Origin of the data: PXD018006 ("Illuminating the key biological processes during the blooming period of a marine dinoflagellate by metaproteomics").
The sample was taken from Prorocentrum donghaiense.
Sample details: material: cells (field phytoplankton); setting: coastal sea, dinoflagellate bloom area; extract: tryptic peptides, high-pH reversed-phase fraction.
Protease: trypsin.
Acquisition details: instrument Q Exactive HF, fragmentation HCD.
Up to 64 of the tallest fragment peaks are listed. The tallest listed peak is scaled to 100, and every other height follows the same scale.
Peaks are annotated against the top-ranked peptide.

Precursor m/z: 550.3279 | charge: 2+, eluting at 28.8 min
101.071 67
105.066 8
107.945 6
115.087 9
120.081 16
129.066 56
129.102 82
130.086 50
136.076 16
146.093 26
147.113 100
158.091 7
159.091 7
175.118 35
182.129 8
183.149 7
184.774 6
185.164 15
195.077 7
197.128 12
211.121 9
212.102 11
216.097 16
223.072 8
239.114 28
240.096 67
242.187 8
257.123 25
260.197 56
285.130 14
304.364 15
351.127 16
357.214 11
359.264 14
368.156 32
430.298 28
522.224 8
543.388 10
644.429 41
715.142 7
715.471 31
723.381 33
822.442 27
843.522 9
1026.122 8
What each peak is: 147.113 y1 | 129.102 y1-H2O | 101.071 a1 | 240.096 b2-NH3 | 260.197 y2 | 130.086 y1-NH3 | 644.429 y6 | 723.381 b7-H2O | 368.156 b3-NH3 | 715.471 y7 | 430.298 y4 | 239.114 b2-H2O | 822.442 b8-H2O | 257.123 b2 | 359.264 y3 | 357.214 internal ATLA | 543.388 y5 | 843.522 y8 | 242.187 y2-H2O
Putative IDs:
* QQQATLAVLK 99%
Chemical formula: C48H86N14O15
Precursor error: +1.4 ppm
Share of listed intensity explained: 67%
Bonds covered: 8 of 9
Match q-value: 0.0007
Observed mass: 1098.641 Da
Stretches of unproven order: none